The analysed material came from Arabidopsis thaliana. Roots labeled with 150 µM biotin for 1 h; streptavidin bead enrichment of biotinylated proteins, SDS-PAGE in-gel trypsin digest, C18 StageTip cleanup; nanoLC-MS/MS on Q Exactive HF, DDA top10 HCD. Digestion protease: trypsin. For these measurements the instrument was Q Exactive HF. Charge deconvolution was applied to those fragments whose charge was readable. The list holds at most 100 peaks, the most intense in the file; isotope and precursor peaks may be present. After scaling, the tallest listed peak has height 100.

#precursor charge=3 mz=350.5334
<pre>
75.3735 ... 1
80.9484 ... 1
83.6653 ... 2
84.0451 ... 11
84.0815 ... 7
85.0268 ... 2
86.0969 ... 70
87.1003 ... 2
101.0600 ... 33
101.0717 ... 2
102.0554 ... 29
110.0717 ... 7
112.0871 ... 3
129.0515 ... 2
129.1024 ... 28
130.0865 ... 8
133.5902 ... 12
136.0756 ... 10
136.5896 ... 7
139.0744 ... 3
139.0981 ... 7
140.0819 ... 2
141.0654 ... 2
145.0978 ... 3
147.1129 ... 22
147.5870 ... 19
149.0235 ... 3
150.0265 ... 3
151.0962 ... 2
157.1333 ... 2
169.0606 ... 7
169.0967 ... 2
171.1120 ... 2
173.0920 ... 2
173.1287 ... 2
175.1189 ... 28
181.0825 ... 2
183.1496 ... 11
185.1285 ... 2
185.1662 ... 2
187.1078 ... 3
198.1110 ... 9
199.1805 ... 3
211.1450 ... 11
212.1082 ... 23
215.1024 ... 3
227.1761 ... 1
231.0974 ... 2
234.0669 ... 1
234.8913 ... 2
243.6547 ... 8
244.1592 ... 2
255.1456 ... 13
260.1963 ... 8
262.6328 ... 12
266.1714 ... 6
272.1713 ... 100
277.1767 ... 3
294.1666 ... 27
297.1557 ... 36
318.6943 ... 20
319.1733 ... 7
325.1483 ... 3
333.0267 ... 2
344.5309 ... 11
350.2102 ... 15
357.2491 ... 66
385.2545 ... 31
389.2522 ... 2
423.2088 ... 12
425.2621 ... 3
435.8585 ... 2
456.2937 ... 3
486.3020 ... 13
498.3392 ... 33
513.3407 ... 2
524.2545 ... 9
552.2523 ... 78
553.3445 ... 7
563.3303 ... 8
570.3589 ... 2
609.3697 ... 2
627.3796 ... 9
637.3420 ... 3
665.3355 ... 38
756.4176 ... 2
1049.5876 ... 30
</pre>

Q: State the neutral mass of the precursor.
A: Using (m/z − 1.00728) × 3, the mass is 1048.578 Da.

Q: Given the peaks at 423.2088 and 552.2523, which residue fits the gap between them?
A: Difference 129.0435, in line with glutamate (E) (residue mass 129.0426).

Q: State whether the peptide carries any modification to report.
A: Nope.

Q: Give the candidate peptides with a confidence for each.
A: RHEELIPR (highly likely, 85%); alternatively RHEELLPR (less likely, 15%)
The sequence fits with Ile and with Leu.

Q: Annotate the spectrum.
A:
- E-H2O immonium, 84.05
- L/I immonium, 86.10
- L/I immonium isotope, 87.10
- E immonium, 102.06
- H immonium, 110.07
- R-NH3 immonium, 112.09
- y2++, 136.59
- b2-NH3++, 139.07
- b2++, 147.59
- y1, 175.12
- IP-CO internal, 183.15
- LI-CO internal, 199.18
- IP internal, 211.15
- b3++, 212.11
- LI internal, 227.18
- y2-NH3, 255.15
- a2, 266.17
- y2, 272.17
- b2, 294.17
- prec-H2O+++, 344.53
- y3, 385.25
- b3, 423.21
- y4, 498.34
- a4, 524.25
- b4, 552.25
- y5-H2O, 609.37
- y5, 627.38
- a5, 637.34
- b5, 665.34
- y6, 756.42
- prec, 1049.59

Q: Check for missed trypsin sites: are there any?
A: 1 in total, after R1.

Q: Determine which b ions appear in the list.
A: b2, b3, b4 and b5.

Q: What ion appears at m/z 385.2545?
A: m/z 385.2545 represents y3, namely the last 3 residues (IPR), charge 1+.

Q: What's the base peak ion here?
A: Assignment for m/z 272.1713: y2, i.e. the last 2 residues (PR), charge 1+.